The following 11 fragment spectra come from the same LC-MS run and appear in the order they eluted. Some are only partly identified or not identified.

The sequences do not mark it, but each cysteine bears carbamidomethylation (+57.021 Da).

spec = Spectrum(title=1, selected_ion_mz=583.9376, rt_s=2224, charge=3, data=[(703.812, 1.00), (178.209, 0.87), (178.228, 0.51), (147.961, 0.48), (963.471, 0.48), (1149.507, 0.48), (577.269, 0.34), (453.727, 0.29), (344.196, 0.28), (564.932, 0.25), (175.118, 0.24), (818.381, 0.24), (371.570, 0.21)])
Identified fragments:
| m/z | ion |
|---|---|
| 175.12 | y1 +R |
| 577.27 | y4 +TWD |
| 453.73 | y6^2 +SK[GG] |
| 963.47 | y7 +G |
| 1149.51 | y9 +GE |
| 703.81 | y11^2 +PC |
| 344.20 | b2 +K[GG]T |
Peptide candidates:
#1 K[GG]TPCGEGSK[GG]TWDR - 90%

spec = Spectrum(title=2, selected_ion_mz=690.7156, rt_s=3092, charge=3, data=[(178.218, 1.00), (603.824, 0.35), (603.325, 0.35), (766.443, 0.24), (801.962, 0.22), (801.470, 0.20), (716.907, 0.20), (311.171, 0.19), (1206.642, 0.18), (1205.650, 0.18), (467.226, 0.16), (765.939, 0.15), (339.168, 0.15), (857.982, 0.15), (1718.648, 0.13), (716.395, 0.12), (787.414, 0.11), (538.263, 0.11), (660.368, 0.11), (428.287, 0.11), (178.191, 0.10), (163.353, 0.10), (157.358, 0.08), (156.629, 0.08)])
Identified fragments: none
Peptide candidates: unidentified

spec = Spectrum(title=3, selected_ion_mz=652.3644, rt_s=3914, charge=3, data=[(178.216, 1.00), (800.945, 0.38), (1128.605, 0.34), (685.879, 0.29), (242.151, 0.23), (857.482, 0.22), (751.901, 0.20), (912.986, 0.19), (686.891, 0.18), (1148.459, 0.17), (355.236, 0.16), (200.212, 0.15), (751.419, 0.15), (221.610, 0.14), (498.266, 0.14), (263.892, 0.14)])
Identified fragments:
| m/z | ion |
|---|---|
| 1128.61 | y9 |
| 685.88 | y10^2 +K[GG] |
| 800.95 | y12^2 +VM |
| 857.48 | y13^2 +L |
| 242.15 | b2 +LQ |
| 355.24 | b3 +L |
| 912.99 | y14-NH3^2 |
Peptide candidates:
#1 LQLVMK[GG]SGKYVLGYK[GG] - 20%
#2 LQLVMK[GG]SGK[GG]YVLGYK - 15%

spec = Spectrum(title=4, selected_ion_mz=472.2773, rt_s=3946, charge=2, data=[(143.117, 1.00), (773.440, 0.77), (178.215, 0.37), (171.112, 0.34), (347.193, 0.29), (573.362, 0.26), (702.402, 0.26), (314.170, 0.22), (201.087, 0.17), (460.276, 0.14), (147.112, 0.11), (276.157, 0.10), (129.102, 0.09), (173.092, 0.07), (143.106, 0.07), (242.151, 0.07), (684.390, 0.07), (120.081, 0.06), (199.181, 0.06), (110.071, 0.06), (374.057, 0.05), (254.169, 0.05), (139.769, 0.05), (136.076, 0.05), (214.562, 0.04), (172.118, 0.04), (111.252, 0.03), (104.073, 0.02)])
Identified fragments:
| m/z | ion |
|---|---|
| 147.11 | y1 +K |
| 276.16 | y2 +E |
| 347.19 | y3 +A |
| 460.28 | y4 +I |
| 573.36 | y5 +L |
| 702.40 | y6 +E |
| 773.44 | y7 +A |
| 171.11 | b2 +GL |
| 242.15 | b3 +A |
| 129.10 | y1-H2O |
| 684.39 | y6-H2O |
| 143.12 | a2 |
| 173.09 | internal AE-CO |
| 201.09 | internal AE |
| 314.17 | internal LAE |
Peptide candidates:
#1 GLAELIAEK - 99%

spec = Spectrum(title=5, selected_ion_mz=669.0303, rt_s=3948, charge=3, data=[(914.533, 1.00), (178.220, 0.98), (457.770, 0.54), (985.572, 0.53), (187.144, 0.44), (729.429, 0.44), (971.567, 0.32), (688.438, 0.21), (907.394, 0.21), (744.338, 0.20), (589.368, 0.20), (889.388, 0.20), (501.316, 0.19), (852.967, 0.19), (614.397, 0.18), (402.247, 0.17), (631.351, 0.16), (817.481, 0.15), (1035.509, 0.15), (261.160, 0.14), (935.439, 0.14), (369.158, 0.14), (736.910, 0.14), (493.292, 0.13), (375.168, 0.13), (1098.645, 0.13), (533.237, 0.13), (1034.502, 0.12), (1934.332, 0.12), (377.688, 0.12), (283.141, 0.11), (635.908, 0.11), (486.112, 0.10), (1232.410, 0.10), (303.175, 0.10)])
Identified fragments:
| m/z | ion |
|---|---|
| 303.18 | y2 +QR |
| 402.25 | y3 +V |
| 501.32 | y4 +V |
| 614.40 | y5 +L |
| 729.43 | y6 +D |
| 971.57 | y7 +K[GG] |
| 852.97 | y14^2 |
| 935.44 | b9 |
| 1034.50 | b10 +V |
| 283.14 | b3-H2O |
| 377.69 | b8-H2O^2 |
| 1035.51 | b10 isotope |
Peptide candidates:
#1 N[Deamidated]GKPISSSYVK[GG]DLVVQR - 90%

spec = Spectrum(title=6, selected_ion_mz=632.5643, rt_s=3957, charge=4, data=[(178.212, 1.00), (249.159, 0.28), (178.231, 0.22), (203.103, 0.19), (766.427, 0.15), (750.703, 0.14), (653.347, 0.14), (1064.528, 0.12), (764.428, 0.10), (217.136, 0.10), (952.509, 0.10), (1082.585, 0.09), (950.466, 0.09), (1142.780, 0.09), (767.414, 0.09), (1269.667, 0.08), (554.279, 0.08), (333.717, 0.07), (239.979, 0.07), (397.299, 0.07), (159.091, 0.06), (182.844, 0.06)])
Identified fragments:
| m/z | ion |
|---|---|
| 554.28 | y4 |
| 653.35 | y5 +V |
| 766.43 | y6 +L |
| 952.51 | y7 +W |
| 750.70 | y18^3 |
| 1064.53 | y8-NH3 |
| 249.16 | a2 |
| 159.09 | imm(W) |
Peptide candidates:
#1 YIGTGHADTTK[GG]WEWLVNQHR selected as M+1 - 90%

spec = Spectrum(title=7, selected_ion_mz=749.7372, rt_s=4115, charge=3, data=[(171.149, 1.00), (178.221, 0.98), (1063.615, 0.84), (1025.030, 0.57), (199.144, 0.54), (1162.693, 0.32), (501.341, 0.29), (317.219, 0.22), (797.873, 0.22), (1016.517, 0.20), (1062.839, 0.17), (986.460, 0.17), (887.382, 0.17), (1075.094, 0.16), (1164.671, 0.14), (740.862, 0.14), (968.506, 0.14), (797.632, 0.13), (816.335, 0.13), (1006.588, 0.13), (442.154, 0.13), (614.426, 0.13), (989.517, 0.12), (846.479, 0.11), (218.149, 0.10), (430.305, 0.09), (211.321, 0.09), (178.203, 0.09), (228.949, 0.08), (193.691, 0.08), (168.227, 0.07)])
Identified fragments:
| m/z | ion |
|---|---|
| 218.15 | y2 +AK |
| 317.22 | y3 +V |
| 430.31 | y4 +I |
| 501.34 | y5 +A |
| 614.43 | y6 +L |
| 1006.59 | y9 +TYQ |
| 1063.62 | y10 +G |
| 1162.69 | y11 +V |
| 989.52 | y18^2 |
| 1025.03 | y19^2 +A |
| 199.14 | b2 +VV |
| 1016.52 | y19-NH3^2 |
| 171.15 | a2 |
Peptide candidates:
#1 VVAN[Deamidated]GDTANK[GG]VGTYQLAIVAK - 75%
#2 VVANGDTAN[Deamidated]K[GG]VGTYQLAIVAK - 15%

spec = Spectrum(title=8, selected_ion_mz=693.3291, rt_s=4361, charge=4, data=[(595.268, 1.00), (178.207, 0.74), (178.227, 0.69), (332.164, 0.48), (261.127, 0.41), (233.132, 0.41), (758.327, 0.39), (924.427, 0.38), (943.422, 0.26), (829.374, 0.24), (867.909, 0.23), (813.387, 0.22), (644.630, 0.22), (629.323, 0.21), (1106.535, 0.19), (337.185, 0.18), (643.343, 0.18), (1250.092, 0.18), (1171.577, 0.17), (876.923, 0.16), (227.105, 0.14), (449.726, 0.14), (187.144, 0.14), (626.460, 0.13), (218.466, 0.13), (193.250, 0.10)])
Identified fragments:
| m/z | ion |
|---|---|
| 595.27 | y4 |
| 758.33 | y5 +Y |
| 829.37 | y6 +A |
| 943.42 | y7 +N |
| 1106.54 | y17^2 |
| 813.39 | y19^3 +PE |
| 261.13 | b2 +M[Oxidation]I |
| 332.16 | b3 +A |
| 233.13 | a2 |
| 227.11 | internal PE |
Peptide candidates:
#1 M[Oxidation]IAPEGSLVFHEK[GG]AWNAYPYCR selected as M+1 - 90%

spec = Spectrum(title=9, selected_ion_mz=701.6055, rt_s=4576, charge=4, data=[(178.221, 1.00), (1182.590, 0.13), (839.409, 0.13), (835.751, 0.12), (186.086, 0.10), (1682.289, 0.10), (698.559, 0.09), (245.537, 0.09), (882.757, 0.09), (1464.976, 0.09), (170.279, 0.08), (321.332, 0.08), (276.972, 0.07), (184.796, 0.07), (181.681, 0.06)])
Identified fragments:
| m/z | ion |
|---|---|
| 839.41 | y7 |
| 1182.59 | y9 +TK[GG] |
| 186.09 | b2 +AN |
Peptide candidates:
#1 ANLLNNEAHAITMQVTK[GG]STQNSFR selected as M+1 - 60%

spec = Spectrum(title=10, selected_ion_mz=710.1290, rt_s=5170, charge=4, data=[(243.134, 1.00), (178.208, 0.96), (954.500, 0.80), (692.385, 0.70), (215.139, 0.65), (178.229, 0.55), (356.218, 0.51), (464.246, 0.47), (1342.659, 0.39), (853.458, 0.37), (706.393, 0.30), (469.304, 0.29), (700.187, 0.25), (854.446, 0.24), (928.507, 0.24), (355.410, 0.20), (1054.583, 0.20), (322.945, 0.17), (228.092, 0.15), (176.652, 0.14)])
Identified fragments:
| m/z | ion |
|---|---|
| 464.25 | y4 |
| 853.46 | y6 +FK[GG] |
| 954.50 | y7 +T |
| 1342.66 | y11 |
| 243.13 | b2 +LE |
| 356.22 | b3 +L |
| 469.30 | b4 +L |
| 215.14 | a2 |
Peptide candidates:
#1 LELLIDK[GG]TENLVDSSVTFK[GG]TTSR - 35%

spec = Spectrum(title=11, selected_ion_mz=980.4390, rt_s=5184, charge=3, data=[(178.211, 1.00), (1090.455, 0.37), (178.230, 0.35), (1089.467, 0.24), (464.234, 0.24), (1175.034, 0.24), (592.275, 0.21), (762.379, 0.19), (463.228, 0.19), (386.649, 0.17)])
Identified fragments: none
Peptide candidates: unassigned

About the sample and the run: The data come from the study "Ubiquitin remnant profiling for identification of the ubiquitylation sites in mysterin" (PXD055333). In terms of species, the sample is from Homo sapiens. Recorded for this sample: strain: HEK293T; material: cells; extract: K-ε-GG ubiquitin remnant peptide enrichment. Protease: trypsin. Setup: Orbitrap Fusion Lumos, HCD.